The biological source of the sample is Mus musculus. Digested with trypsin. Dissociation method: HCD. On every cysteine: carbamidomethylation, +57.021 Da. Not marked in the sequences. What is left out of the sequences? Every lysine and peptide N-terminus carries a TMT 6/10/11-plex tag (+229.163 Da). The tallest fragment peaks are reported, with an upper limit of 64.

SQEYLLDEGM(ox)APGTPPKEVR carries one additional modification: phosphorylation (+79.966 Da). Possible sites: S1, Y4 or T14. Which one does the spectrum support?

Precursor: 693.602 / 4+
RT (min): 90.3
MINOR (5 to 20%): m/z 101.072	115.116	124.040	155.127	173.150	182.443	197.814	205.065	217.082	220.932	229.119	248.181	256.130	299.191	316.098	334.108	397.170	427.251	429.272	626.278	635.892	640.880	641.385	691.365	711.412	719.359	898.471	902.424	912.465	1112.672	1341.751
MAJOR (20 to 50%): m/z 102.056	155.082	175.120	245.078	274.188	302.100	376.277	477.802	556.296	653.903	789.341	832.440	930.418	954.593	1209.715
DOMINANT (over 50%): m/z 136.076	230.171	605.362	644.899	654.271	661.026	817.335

The answer is S1, corresponding to S(ph)QEYLLDEGM(ox)APGTPPKEVR. Agreement with b1 at 397.170 and b3 at 654.271 is found for S1 but not for Y4. There is a fit between y9++ at 605.362, b3 at 654.271 and b4 at 817.335 and S1, and none between y9++ at 605.362, b3 at 654.271 and b4 at 817.335 and T14.

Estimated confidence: 0.99
Fragment ions: 101.072 [Q immonium], 102.056 [E immonium], 136.076 [Y immonium], 155.082 [internal PG], 175.120 [y1], 205.065 [internal GM(ox)], 217.082 [internal DE-CO], 229.119 [internal LD], 230.171 [whole tag], 245.078 [internal DE], 256.130 [internal PGT], 274.188 [y2], 302.100 [internal DEG], 316.098 [internal EGM(ox)-H2O], 334.108 [internal EGM(ox)], 397.170 [b1], 427.251 [b2-H3PO4], 429.272 [y5++], 477.802 [y6++], 556.296 [b3-H3PO4], 605.362 [y9++], 626.278 [a3], 640.880 [y10++], 654.271 [b3], 719.359 [b4-H3PO4], 789.341 [a4], 817.335 [b4], 832.440 [b5-H3PO4], 902.424 [a5], 930.418 [b5], 954.593 [y6], 1112.672 [y8], 1209.715 [y9]